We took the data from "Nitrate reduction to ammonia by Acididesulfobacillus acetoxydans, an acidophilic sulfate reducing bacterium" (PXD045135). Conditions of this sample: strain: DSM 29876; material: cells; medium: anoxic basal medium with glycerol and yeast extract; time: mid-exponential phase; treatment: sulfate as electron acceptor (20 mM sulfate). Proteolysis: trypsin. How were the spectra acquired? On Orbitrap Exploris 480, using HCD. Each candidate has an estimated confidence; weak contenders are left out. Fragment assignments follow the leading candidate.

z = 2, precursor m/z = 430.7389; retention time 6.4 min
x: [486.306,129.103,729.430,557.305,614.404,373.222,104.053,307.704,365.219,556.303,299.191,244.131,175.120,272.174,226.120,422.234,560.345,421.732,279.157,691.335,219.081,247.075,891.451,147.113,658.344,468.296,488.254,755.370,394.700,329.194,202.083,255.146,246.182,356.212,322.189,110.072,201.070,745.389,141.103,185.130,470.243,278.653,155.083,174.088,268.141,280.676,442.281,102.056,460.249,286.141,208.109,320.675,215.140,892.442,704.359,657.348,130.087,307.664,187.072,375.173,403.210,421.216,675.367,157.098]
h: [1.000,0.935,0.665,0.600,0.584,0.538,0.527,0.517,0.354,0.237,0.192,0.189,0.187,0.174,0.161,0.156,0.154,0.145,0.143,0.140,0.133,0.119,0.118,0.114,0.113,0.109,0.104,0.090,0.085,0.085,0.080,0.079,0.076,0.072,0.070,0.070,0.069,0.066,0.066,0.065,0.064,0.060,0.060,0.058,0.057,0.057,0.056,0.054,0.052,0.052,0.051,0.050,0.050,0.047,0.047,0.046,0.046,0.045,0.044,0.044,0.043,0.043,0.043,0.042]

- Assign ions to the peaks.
  immonium M = 104.053 | y(1) = 175.120 | int LT = 215.140 | a(2) = 219.081 | int DK = 244.131 | b(2) = 247.075 | y(2)-NH3 = 255.146 | y(2) = 272.174 | y(5)-NH3(2+) = 299.191 | y(5)(2+) = 307.704 | y(6)-H2O(2+) = 356.212 | y(6)(2+) = 365.219 | y(3) = 373.222 | b(3) = 375.173 | precursor-H2O(2+) = 421.732 | precursor-H2O(2+) iso1 = 422.234 | y(4)-H2O = 468.296 | b(4)-H2O = 470.243 | y(4) = 486.306 | b(4) = 488.254 | y(5) = 614.404 | y(6) = 729.430

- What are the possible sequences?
  MDKLTPR
Confidence in the match: near certain